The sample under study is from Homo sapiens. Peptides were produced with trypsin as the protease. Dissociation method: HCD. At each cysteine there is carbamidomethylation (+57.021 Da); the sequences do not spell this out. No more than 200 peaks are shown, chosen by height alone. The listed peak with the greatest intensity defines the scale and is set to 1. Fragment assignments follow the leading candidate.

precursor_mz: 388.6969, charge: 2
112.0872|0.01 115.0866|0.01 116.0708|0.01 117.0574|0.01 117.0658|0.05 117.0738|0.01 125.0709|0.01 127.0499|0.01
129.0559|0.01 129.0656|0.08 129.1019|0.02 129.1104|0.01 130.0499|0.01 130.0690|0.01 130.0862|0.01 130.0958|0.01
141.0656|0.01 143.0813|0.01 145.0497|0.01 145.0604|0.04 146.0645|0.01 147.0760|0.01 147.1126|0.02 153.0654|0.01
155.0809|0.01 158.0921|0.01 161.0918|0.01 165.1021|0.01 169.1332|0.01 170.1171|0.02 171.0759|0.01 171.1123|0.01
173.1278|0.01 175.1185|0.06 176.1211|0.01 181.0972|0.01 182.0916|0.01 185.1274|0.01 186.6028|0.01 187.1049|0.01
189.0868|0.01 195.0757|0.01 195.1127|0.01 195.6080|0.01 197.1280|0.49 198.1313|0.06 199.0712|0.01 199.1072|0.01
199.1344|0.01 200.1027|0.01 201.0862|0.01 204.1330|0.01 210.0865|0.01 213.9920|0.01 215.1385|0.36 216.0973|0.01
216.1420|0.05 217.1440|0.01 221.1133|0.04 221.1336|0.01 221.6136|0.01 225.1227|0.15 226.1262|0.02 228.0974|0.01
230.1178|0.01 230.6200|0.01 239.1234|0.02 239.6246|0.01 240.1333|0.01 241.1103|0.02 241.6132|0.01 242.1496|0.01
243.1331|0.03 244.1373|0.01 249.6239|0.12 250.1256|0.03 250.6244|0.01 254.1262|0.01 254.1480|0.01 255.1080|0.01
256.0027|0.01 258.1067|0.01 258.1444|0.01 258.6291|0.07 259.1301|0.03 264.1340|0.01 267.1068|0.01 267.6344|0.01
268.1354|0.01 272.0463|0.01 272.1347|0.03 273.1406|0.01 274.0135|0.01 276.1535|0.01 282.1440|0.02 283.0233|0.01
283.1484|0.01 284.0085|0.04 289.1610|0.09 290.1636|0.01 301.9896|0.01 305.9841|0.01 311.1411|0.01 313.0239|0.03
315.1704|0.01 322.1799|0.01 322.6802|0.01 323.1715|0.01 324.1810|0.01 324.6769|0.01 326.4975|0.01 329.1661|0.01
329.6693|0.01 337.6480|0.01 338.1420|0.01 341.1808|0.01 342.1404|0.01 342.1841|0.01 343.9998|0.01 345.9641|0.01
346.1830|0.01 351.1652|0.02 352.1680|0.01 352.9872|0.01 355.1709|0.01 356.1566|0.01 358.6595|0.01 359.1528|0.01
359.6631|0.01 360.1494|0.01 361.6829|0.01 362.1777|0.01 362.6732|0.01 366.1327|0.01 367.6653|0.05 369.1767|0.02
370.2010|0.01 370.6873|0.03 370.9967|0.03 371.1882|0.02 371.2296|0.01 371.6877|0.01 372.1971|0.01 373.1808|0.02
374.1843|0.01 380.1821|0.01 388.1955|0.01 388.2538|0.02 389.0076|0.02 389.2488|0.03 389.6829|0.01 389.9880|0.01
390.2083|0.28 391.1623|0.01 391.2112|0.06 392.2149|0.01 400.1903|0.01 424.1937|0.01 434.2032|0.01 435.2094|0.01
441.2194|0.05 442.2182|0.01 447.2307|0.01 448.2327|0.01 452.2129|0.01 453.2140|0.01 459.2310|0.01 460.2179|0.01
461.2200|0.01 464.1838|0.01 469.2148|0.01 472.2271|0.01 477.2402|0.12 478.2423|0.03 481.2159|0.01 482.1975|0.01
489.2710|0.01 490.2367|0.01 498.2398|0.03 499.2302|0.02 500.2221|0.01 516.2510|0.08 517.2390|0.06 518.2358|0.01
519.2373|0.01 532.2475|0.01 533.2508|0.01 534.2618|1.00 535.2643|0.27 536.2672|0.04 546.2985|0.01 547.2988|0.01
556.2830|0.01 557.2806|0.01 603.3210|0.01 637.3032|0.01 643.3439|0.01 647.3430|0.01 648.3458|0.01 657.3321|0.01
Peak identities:
mz,ion
175.1185,y1 +R
289.1610,y2 +N
477.2402,y4 +ST
239.1234,y4^2
534.2618,y5 +G
267.6344,y5^2
647.3430,y6 +I
243.1331,b2 +EI
158.0921,y1-NH3
272.1347,y2-NH3
372.1971,y3-H2O
373.1808,y3-NH3
459.2310,y4-H2O
460.2179,y4-NH3
230.1178,y4-H2O^2
516.2510,y5-H2O
517.2390,y5-NH3
258.6291,y5-H2O^2
315.1704,y6-H2O^2
225.1227,b2-H2O
282.1440,b3-H2O
369.1767,b4-H2O
215.1385,a2
380.1821,prec-NH3^2
117.0658,internal-GS-CO
127.0499,internal-GS-H2O
145.0604,internal-GS
161.0918,internal-ST-CO
171.0759,internal-ST-H2O
171.1123,internal-IG
189.0868,internal-ST
216.0973,internal-TN
240.1333,internal-IGS-H2O
258.1444,internal-IGS
360.1494,internal-GSTN
112.0872,Imm-R-NH3
146.0645,internal-GS 13C
176.1211,y1 13C
216.1420,a2 13C
217.1440,a2 13C2
226.1262,b2-H2O 13C
230.6200,y4-H2O^2 13C
239.6246,y4^2 13C
244.1373,b2 13C
259.1301,y5-H2O^2 13C
268.1354,y5^2 13C
273.1406,y2-NH3 13C
283.1484,b3-H2O 13C
290.1636,y2 13C
374.1843,y3-NH3 13C
461.2200,y4-NH3 13C
478.2423,y4 13C
535.2643,y5 13C
536.2672,y5 13C2
648.3458,y6 13C
Assignment: EIGSTNR
Match probability: 99%
Modifications: none; Theoretical neutral mass: 775.3824 Da; Matched intensity: 57%; Backbone bonds with an ion: 5 of 6; Protein: tRNA (uracil-5-)-methyltransferase homolog A (TRMT2A, Q8IZ69); Residues: 201-207; Precursor neutral mass: 775.379 Da; Residues whose order the peaks leave open: S4-T5